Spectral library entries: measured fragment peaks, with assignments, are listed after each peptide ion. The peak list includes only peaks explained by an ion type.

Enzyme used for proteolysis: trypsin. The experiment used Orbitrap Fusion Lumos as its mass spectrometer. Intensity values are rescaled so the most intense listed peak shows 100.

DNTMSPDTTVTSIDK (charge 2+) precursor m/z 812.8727
Mz 104.053 Int 3 imm(M)
Mz 129.102 Int 4 y1-H2O
Mz 147.113 Int 5 y1
Mz 202.082 Int 5 a2
Mz 205.100 Int 8 internal TM-CO
Mz 212.066 Int 7 b2-H2O
Mz 213.050 Int 5 b2-NH3
Mz 213.087 Int 5 internal PD
Mz 219.079 Int 4 internal MS
Mz 230.077 Int 54 b2
Mz 233.095 Int 5 internal TM
Mz 262.139 Int 18 y2
Mz 302.117 Int 5 internal TMS-H2O
Mz 303.130 Int 9 a3
Mz 313.114 Int 50 b3-H2O
Mz 314.099 Int 4 b3-NH3
Mz 320.127 Int 5 internal TMS
Mz 331.124 Int 55 b3
Mz 375.222 Int 6 y3
Mz 415.181 Int 5 internal PDTT
Mz 417.198 Int 3 internal DTTV
Mz 444.151 Int 10 b4-H2O
Mz 462.254 Int 18 y4
Mz 514.251 Int 6 internal PDTTV
Mz 531.188 Int 5 b5-H2O
Mz 532.171 Int 4 b5-NH3
Mz 563.302 Int 38 y5
Mz 573.290 Int 4 y11-H2O++
Mz 662.372 Int 12 y6
Mz 763.418 Int 11 y7
Mz 864.464 Int 18 y8
Mz 979.492 Int 14 y9
Mz 1058.540 Int 7 y10-H2O
Mz 1076.544 Int 100 y10
Mz 1163.576 Int 69 y11
Mz 1294.615 Int 18 y12
Mz 1377.651 Int 3 y13-H2O
Mz 1395.672 Int 3 y13
Confidence: 99%